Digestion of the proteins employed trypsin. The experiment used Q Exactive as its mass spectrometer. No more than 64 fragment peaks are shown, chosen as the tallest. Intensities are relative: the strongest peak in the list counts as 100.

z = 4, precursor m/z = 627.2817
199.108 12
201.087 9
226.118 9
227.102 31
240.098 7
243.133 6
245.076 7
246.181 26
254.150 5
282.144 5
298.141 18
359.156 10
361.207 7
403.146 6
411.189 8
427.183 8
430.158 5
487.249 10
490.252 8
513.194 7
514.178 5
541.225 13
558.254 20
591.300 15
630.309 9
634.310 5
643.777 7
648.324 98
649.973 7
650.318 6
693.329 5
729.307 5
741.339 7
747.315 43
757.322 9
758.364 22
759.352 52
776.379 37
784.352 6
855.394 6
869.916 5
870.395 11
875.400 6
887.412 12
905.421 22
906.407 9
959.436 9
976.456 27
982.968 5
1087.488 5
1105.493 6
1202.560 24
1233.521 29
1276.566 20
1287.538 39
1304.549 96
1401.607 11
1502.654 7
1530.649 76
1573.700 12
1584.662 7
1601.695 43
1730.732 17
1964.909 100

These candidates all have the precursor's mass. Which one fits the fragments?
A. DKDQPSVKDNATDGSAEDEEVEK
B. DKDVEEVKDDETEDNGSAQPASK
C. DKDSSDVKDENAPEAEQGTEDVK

It's C: DKDSSDVKDENAPEAEQGTEDVK. Ion types: b and y; matched: 3 for A, 1 for B and 19 for C.

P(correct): 0.99
Annotated peaks: 648.324 is y6, 1304.549 is b12, 1530.649 is b14, 759.352 is y7-NH3, 747.315 is b7, 1601.695 is b15, 1287.538 is b12-NH3, 776.379 is y7, 227.102 is b2-NH3, 1233.521 is b11, 976.456 is y9, 246.181 is y2, 1202.560 is y11, 905.421 is y8, 758.364 is y7-H2O, 1276.566 is a12, 298.141 is int. APE, 1730.732 is b16, 591.300 is y5, 887.412 is y8-H2O, 1573.700 is a15, 1401.607 is b13, 359.156 is b3, 630.309 is y6-H2O, 201.087 is int. EA, 757.322 is b14-NH3(2+), 959.436 is y9-NH3, 226.118 is b2-H2O, 427.183 is int. PEAE, 490.252 is y4, 361.207 is y3, 643.777 is b12-H2O(2+), 1584.662 is b15-NH3, 245.076 is int. DE, 1502.654 is a14, 403.146 is int. GTED, 1105.493 is y10, 875.400 is b8, 729.307 is b7-H2O, 1087.488 is y10-H2O, 430.158 is int. DENA